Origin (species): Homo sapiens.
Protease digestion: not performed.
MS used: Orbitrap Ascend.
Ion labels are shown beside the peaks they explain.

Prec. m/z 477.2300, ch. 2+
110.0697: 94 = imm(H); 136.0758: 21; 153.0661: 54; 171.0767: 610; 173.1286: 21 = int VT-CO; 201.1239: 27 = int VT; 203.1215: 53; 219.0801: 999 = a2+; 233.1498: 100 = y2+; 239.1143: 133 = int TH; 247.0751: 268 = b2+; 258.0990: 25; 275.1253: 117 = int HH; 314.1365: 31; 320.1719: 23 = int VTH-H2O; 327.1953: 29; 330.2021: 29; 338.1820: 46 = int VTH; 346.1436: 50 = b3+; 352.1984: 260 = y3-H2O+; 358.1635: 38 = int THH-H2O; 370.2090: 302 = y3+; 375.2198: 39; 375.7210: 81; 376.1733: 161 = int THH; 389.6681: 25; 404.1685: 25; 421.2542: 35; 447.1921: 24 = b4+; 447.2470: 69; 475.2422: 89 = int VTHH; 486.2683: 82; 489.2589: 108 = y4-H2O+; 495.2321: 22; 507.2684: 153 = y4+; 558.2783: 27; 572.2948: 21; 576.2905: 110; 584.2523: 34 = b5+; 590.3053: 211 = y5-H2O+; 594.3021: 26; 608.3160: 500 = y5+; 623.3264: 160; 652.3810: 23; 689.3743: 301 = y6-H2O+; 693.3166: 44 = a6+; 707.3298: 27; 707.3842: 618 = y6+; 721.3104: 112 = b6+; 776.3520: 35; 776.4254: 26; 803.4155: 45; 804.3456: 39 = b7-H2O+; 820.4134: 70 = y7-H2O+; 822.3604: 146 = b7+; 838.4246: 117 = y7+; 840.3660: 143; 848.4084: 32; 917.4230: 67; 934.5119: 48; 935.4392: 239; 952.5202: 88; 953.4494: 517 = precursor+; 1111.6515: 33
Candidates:
1. DMVTHHTL: 0.99
Modified residues: none; Molecular formula: C40H64N12O13S; Theoretical neutral mass: 952.4437 Da; Precursor mass error: +1.9 ppm; Bonds covered: 7 of 7; Protein match: Sodium/hydrogen exchanger 3 (SLC9A3, P48764); Residues: 613-620; Measured neutral mass: 952.445 Da; Stretches of unproven order: none